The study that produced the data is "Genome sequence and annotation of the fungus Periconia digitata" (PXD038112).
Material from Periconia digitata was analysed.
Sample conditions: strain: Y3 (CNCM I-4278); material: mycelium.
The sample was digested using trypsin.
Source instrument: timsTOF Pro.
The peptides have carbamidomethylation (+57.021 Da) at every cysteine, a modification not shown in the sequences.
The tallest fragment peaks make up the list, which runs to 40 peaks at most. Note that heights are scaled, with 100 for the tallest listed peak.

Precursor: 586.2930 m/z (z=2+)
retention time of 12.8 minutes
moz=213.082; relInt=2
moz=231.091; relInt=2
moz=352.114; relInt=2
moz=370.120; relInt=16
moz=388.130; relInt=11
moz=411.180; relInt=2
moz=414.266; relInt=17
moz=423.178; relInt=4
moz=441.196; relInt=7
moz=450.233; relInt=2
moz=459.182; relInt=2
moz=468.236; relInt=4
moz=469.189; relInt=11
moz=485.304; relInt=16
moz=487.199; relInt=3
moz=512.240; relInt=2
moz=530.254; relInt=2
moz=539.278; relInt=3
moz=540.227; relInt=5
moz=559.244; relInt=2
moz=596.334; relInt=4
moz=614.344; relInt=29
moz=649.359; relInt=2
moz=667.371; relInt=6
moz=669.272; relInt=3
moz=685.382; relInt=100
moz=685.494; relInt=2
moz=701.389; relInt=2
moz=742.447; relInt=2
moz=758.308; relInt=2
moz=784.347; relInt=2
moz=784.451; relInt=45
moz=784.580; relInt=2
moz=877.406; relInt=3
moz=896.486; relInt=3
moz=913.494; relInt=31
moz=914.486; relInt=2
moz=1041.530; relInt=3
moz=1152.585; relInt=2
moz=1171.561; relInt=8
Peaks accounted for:
414.27	y4
485.30	y5 +A
614.34	y6 +E
685.38	y7 +A
784.45	y8 +V
913.49	y9 +E
388.13	b3 +EEE
487.20	b4 +V
758.31	b7 +AEA
596.33	y6-18
667.37	y7-18
370.12	b3-18
469.19	b4-18
540.23	b5-18
669.27	b6-18
231.09	a2
Putative peptide: EEEVAEAPVAK
Assignment confidence: confident, 99%
Mass error: -4.6 ppm; Share of listed intensity explained: 82%; From protein: Eukaryotic translation initiation factor 3 subunit C (NIP1, A0A9W4XYQ9); Position in protein: 199-209; Measured neutral mass: 1170.571 Da; Order taken from the database: P8-K11